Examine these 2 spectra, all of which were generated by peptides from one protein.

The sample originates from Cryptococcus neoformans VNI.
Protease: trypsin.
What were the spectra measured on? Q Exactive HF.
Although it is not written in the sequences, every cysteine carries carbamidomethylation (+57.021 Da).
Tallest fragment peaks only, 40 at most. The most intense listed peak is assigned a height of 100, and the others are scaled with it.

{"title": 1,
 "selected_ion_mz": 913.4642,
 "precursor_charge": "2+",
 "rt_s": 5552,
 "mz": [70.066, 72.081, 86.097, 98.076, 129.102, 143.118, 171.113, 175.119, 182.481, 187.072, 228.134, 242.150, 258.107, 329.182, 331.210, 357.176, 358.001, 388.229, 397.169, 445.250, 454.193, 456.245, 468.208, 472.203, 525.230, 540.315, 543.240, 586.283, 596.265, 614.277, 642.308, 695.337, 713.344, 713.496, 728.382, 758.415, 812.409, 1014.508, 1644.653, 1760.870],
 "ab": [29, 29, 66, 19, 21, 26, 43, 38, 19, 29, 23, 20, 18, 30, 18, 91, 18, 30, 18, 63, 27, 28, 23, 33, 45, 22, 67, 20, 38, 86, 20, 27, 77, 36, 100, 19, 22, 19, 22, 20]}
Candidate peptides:
1) GLGEDAAVVGQTPWGGGVR [99%]
Fragment ions:
175.119: y1 +R
331.210: y3 +GV
388.229: y4 +G
445.250: y5 +G
728.382: y7 +PW
1014.508: y10 +GQT
171.113: b2 +GL
228.134: b3 +G
357.176: b4 +E
472.203: b5 +D
543.240: b6 +A
614.277: b7 +A
713.344: b8 +V
812.409: b9 +V
454.193: b5-H2O
525.230: b6-H2O
596.265: b7-H2O
695.337: b8-H2O
143.118: a2
329.182: a4
586.283: a7
187.072: GE internal
242.150: AAV internal
258.107: DAA internal
70.066: imm. P
72.081: imm. V
86.097: imm. L/I

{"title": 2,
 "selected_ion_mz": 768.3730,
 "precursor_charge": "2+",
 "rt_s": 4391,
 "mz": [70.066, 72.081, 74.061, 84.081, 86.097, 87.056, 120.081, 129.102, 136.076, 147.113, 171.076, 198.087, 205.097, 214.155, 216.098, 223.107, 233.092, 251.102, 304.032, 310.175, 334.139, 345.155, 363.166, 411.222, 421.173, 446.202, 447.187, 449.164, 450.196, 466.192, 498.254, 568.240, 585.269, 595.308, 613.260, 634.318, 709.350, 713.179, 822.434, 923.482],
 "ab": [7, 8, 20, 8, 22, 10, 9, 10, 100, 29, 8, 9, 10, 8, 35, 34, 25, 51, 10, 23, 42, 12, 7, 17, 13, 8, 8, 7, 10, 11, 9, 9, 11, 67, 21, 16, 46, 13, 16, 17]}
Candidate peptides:
1) YSTNFTINPSTYK [99%]
Fragment ions:
147.113: y1 +K
310.175: y2 +Y
411.222: y3 +T
498.254: y4 +S
595.308: y5 +P
709.350: y6 +N
822.434: y7 +I
923.482: y8 +T
251.102: b2 +YS
466.192: b4 +TN
613.260: b5 +F
129.102: y1-H2O
634.318: y11-H2O++
233.092: b2-H2O
334.139: b3-H2O
449.164: b4-NH3
223.107: a2
585.269: a5
198.087: TN-H2O internal
216.098: TN internal
345.155: TNF-H2O internal
363.166: TNF internal
450.196: STNF internal
70.066: imm. P
74.061: imm. T
84.081: imm. K-NH3
86.097: imm. L/I
87.056: imm. N
120.081: imm. F
136.076: imm. Y

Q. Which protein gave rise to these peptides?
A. Extracellular metalloproteinase (CNAG_04735, J9VXZ9).

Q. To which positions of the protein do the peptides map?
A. YSTNFTINPSTYK (660-672), GLGEDAAVVGQTPWGGGVR (797-815).

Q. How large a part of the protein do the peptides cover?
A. 32 of 831 residues; coverage 4%.